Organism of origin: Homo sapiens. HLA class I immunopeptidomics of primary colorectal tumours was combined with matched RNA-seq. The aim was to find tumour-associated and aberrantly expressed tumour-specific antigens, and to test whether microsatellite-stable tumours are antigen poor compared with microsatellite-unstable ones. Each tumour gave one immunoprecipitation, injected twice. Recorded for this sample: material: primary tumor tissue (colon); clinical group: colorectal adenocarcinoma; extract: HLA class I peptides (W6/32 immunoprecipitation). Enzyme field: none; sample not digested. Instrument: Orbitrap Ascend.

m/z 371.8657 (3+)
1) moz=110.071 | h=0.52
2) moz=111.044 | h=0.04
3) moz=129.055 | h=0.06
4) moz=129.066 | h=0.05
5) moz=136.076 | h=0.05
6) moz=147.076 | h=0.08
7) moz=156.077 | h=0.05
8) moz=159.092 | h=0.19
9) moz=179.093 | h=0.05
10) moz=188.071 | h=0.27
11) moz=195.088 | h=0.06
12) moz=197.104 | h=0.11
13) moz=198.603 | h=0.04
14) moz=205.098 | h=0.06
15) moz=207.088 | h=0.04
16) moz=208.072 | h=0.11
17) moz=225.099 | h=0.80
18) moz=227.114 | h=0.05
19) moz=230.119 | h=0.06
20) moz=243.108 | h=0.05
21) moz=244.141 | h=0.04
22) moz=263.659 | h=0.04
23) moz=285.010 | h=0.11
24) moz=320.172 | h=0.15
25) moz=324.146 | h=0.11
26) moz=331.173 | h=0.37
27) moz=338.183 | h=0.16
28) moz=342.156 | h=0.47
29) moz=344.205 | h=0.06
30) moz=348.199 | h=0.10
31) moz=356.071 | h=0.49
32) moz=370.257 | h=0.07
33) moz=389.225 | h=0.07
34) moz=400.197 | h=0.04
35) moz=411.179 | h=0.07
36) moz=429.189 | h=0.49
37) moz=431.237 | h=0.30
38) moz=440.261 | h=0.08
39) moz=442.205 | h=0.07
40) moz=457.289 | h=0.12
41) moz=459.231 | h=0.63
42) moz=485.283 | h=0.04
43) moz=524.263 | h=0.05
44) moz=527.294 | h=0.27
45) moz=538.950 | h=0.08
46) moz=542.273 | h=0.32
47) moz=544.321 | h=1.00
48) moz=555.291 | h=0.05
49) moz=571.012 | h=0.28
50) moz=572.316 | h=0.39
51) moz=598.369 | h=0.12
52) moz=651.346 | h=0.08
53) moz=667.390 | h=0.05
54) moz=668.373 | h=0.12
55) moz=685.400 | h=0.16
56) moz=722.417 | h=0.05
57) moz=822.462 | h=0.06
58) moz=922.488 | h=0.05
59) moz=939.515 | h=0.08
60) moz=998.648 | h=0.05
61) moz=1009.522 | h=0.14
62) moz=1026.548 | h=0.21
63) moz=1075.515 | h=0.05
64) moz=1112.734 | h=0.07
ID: SSRQIISHW [almost certain]
Formula: C49H76N16O14; Monoisotopic mass: 1112.5727 Da; Mass error: +2.3 ppm; Intensity explained: 70%; Observed mass: 1112.575 Da; Order not fixed by the main ion series: none
Fragment matches:
  544.321 a5
  225.099 internal-SH
  459.231 b4
  110.071 imm H
  429.189 y3
  342.156 y2
  572.316 b5
  331.173 b3
  542.273 y4
  431.237 a4
  1026.548 y8
  159.092 imm W
  685.400 b6
  338.183 internal-ISH
  320.172 internal-ISH-H2O
  1009.522 y8-NH3
  668.373 b6-NH3
  324.146 y2-H2O
  197.104 internal-SH-CO
  147.076 a2
  939.515 y7
  442.205 b4-NH3
  411.179 y3-H2O
  205.098 y1
  230.119 b4++
  667.390 b6-H2O
  555.291 b5-NH3
  922.488 y7-NH3
  524.263 y4-H2O
  207.088 internal-SH-H2O
  485.283 internal-SRQI
  244.141 internal-SR